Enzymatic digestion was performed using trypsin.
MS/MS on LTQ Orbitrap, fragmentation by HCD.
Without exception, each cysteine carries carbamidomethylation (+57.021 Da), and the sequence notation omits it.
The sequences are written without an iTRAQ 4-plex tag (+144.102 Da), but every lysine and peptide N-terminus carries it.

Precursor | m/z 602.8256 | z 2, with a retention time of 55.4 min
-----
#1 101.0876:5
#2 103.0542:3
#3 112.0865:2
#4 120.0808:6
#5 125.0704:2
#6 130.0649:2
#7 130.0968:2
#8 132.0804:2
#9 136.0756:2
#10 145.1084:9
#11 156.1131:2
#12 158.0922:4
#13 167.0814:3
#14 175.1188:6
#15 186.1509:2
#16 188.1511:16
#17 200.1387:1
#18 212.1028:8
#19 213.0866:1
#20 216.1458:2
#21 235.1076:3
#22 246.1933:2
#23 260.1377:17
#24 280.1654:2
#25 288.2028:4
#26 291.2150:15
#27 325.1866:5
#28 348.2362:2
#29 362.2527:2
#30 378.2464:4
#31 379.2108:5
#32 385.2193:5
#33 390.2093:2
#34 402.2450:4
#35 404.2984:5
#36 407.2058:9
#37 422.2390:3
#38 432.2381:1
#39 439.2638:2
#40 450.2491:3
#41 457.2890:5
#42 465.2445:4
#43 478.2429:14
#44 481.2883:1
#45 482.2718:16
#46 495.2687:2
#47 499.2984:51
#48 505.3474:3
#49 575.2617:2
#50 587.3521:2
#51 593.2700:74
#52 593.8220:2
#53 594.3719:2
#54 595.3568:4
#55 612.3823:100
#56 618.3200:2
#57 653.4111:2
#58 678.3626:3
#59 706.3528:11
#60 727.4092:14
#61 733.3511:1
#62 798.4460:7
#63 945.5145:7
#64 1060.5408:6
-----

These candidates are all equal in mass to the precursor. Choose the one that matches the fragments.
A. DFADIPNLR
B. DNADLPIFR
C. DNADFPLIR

Answer: A
b and y ions that find a matching peak: 13 for A, 3 for B and 4 for C.

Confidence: high
Marked peaks:
  112.0865 Imm-R-NH3
  120.0808 Imm-F
  145.1084 cleaved tag
  158.0922 y1-NH3
  175.1188 y1
  212.1028 int(PN)
  260.1377 b1
  288.2028 y2
  325.1866 int(IPN)
  379.2108 a2
  385.2193 y3-NH3
  402.2450 y3
  407.2058 b2
  450.2491 a3
  478.2429 b3
  481.2883 y4-H2O
  482.2718 y4-NH3
  499.2984 y4
  575.2617 b4-H2O
  593.2700 b4
  593.8220 p-H2O++
  595.3568 y5-NH3
  612.3823 y5
  706.3528 b5
  727.4092 y6
  798.4460 y7
  945.5145 y8